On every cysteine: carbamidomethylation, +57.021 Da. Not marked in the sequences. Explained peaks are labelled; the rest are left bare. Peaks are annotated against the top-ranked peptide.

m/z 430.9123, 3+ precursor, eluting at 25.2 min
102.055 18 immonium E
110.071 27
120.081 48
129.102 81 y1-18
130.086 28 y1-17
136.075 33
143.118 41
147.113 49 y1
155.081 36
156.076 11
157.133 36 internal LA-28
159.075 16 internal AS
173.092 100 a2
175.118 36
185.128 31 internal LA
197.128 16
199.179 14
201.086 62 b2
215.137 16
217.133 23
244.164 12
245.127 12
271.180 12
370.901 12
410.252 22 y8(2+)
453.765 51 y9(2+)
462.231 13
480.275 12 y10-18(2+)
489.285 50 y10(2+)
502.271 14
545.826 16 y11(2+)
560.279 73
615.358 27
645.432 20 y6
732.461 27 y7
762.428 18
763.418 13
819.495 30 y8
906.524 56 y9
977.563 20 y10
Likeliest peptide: AELASSSSKLGLK
Estimated probability: 0.99
Modifications: none
Monoisotopic mass: 1289.7191 Da
Precursor error: -3.1 ppm
Bonds covered: 7 of 12
Order not shown by the fragments: A1-E2, S8-L12

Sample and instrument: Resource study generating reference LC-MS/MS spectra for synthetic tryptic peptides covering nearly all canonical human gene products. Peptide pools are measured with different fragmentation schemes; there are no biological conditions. Sample conditions: run type: standard. Note that fragmentation was by HCD. Material: synthetic peptides.